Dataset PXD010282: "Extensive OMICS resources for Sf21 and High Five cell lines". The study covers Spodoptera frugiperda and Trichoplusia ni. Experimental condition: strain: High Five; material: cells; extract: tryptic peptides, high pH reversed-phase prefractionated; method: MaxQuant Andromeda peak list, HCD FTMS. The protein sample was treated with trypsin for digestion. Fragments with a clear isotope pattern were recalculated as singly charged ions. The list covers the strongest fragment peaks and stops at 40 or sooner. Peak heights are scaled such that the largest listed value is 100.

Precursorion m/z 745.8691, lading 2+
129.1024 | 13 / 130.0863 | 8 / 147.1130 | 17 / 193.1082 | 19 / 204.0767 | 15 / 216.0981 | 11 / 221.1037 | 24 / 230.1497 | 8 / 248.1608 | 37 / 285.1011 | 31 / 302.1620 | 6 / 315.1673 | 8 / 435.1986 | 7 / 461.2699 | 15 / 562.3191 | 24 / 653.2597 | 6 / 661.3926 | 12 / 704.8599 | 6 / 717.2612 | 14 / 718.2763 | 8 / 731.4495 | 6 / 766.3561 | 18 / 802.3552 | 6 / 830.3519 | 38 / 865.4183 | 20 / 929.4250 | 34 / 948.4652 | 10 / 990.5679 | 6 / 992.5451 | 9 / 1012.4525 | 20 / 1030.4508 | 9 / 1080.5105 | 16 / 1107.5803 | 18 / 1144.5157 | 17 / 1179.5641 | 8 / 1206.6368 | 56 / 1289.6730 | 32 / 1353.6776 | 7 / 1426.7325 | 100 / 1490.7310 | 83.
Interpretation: HM[+15.9949]VDW[+31.9898]IVTNVTK
Confidence in the match: probable
Modifications: oxidation on M2 and dioxidation on W5; Mass error: +0.1 ppm; Bond coverage: 11 of 11; Observed mass: 1489.724 Da
Ion assignments: 129.1024 y1-H2O, 130.0863 y1-NH3, 147.1130 y1, 216.0981 internal-TN, 221.1037 b2-CH4SO, 230.1497 y2-H2O, 248.1608 y2, 285.1011 b2, 315.1673 internal-VTN, 435.1986 b4-CH4SO, 461.2699 y4, 562.3191 y5, 661.3926 y6, 717.2612 b5, 766.3561 b6-CH4SO, 802.3552 a6, 830.3519 b6, 865.4183 b7-CH4SO, 929.4250 b7, 992.5451 y8, 1012.4525 b8-H2O, 1030.4508 b8, 1080.5105 b9-CH4SO, 1107.5803 y9, 1144.5157 b9, 1206.6368 y10, 1289.6730 y11-CH4SO, 1353.6776 y11, 1490.7310 parent